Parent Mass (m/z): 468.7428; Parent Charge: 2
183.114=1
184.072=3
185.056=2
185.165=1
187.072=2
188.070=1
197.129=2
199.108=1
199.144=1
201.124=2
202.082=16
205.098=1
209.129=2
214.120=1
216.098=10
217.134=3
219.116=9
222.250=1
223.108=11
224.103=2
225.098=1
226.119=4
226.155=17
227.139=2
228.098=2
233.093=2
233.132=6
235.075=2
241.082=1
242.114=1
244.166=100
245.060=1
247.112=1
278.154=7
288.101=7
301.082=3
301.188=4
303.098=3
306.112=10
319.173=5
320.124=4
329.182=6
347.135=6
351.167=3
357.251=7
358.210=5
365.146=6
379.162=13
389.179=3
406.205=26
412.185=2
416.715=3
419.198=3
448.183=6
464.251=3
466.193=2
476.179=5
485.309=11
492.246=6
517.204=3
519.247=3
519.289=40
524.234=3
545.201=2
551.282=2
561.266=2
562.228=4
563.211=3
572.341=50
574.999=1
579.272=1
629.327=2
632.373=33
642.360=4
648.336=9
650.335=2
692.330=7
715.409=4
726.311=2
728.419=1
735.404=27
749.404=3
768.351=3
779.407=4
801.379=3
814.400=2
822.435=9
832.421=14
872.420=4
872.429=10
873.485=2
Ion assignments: y2 = 244.166; y6 = 572.341; y7 = 735.404; y2-H2O = 226.155; b2 = 202.082; int. YSGA = 379.162; y5 = 485.309; int. SGA = 216.098; y8 = 822.435; y3 = 357.251; b3 = 365.146; int. SGAI = 329.182; b3-H2O = 347.135; b6-H2O = 562.228; b2-H2O = 184.072; b6-NH3 = 563.211; b2-NH3 = 185.056; y2-NH3 = 227.139
Match: NSYSGAIPK
Match probability: 0.99
Formula: C41H65N11O14 | Precursor mass error: -0.2 ppm | Explained intensity: 46% | Bond coverage: 6 of 8 | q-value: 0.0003 | Taxon: Saccharomyces cerevisiae | Observed mass: 935.471 Da | Order not fixed by the main ion series: G5-A6, P8-K9

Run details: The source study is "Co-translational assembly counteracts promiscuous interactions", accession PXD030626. Sample origin: Saccharomyces cerevisiae. The sample: material: affinity pull-down eluate. Digestion enzyme: trypsin. The spectra were recorded on Orbitrap Fusion Lumos. Fragment peaks have been charge-reduced to 1+ wherever their charge could be determined.